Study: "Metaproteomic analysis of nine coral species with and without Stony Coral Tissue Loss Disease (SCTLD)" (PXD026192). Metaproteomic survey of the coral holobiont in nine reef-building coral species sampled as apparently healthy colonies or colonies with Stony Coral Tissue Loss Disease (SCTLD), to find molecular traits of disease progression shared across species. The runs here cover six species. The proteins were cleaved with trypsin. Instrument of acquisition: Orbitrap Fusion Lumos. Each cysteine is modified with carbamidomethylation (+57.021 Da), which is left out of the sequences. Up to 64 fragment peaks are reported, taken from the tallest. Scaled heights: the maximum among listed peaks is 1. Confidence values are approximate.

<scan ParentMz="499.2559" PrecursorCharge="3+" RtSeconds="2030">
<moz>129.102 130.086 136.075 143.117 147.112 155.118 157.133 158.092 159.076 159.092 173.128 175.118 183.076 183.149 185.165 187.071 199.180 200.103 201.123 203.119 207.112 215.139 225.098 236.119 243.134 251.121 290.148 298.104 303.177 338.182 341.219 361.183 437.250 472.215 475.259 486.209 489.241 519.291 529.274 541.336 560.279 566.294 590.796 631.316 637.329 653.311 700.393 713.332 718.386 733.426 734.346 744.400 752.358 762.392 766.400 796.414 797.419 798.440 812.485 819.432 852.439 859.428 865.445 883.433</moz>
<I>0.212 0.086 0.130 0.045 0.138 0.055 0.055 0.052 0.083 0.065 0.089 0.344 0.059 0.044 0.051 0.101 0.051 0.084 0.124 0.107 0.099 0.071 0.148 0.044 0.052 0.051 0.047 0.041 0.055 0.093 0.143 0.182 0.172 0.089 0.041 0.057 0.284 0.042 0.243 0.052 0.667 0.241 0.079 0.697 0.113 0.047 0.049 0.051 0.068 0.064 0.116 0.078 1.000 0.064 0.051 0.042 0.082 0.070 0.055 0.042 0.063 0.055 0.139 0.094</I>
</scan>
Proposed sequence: HSLVEADIAAQADR (confidence 0.99)
Modifications: none | Calculated mass: 1494.7427 Da | Error: +2.1 ppm | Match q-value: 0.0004 | Measured neutral mass: 1494.746 Da | Residues the ladder does not order: H1-S2
Peak assignments: 175.118 (y1), 290.148 (y2), 361.183 (y3), 489.241 (y4), 560.279 (y5), 631.316 (y6), 744.400 (y7), 859.428 (y8), 225.098 (b2), 338.182 (b3), 437.250 (b4), 566.294 (b5), 637.329 (b6), 752.358 (b7), 865.445 (b8), 158.092 (y1-NH3), 472.215 (y4-NH3), 236.119 (y4-H2O^2), 734.346 (b7-H2O), 159.076 (internal AD-CO), 173.128 (internal SL-CO), 187.071 (internal AD), 200.103 (internal AQ), 201.123 (internal SL)